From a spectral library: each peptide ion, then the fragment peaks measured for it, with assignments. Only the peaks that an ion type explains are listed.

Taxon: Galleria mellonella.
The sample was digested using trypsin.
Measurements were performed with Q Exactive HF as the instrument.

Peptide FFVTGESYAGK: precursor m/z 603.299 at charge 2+
- m=204.1350;h=12 "y2+"
- m=267.1495;h=100 "a2+"
- m=275.1722;h=22 "y3+"
- m=295.1447;h=53 "b2+"
- m=438.2389;h=14 "y4+"
- m=525.2707;h=16 "y5+"
- m=711.3328;h=31 "y7+"
- m=812.3806;h=63 "y8+"
- m=911.4469;h=47 "y9+"
How sure: 99%

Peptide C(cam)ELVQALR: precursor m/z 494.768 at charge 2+
- m=200.1037;h=7 "internal-QA"
- m=262.0862;h=42 "a2+"
- m=271.1765;h=7 "y2-NH3+"
- m=288.2025;h=13 "y2+"
- m=290.0813;h=56 "b2+"
- m=299.1719;h=6 "internal-VQA"
- m=359.2405;h=19 "y3+"
- m=403.1656;h=25 "b3+"
- m=469.2903;h=6 "y4-H2O+"
- m=470.2751;h=8 "y4-NH3+"
- m=487.3001;h=53 "y4+"
- m=586.3693;h=69 "y5+"
- m=699.4520;h=100 "y6+"
- m=810.4877;h=8 "y7-H2O+"
- m=828.4954;h=21 "y7+"
How sure: 99%

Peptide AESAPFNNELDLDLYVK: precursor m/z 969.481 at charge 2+
- m=201.0874;h=63 "b2+"
- m=217.1340;h=50 "internal-PF-CO"
- m=245.1290;h=28 "internal-PF"
- m=246.1815;h=34 "y2+"
- m=270.1088;h=100 "b3-H2O+"
- m=288.1194;h=54 "b3+"
- m=341.1461;h=37 "b4-H2O+"
- m=344.1454;h=9 "internal-DLD"
- m=358.1349;h=9 "internal-NNE"
- m=359.1726;h=35 "internal-PFN"
- m=409.2455;h=36 "y3+"
- m=457.2323;h=13 "internal-LDLD"
- m=473.2168;h=14 "internal-PFNN"
- m=522.3306;h=38 "y4+"
- m=602.2579;h=29 "internal-PFNNE"
- m=637.3583;h=30 "y5+"
- m=715.3414;h=13 "internal-PFNNEL"
- m=750.4415;h=32 "y6+"
- m=781.8937;h=17 "y13-NH3++"
- m=790.4053;h=58 "y13++"
- m=865.4689;h=47 "y7+"
- m=978.5550;h=46 "y8+"
- m=1107.5961;h=29 "y9+"
- m=1221.6400;h=29 "y10+"
- m=1318.6544;h=11 "y11-NH3+"
- m=1335.6793;h=57 "y11+"
- m=1482.7507;h=23 "y12+"
- m=1579.8042;h=78 "y13+"
How sure: 99%

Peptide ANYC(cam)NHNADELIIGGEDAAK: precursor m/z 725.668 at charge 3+
- m=218.1507;h=9 "y2+"
- m=245.0768;h=9 "internal-DE"
- m=289.1874;h=14 "y3+"
- m=404.2155;h=9 "y4+"
- m=530.6938;h=9 "b9++"
- m=590.2753;h=18 "y6+"
- m=595.2213;h=17 "b10++"
- m=647.3010;h=100 "y7+"
- m=760.3872;h=84 "y8+"
- m=873.4691;h=24 "y9+"
- m=874.3233;h=7 "b7+"
- m=1060.4011;h=13 "b9+"
- m=1172.4152;h=7 "b10-NH3+"
- m=1189.4366;h=46 "b10+"
- m=1274.5258;h=7 "a11+"
- m=1302.5197;h=36 "b11+"
How sure: 99%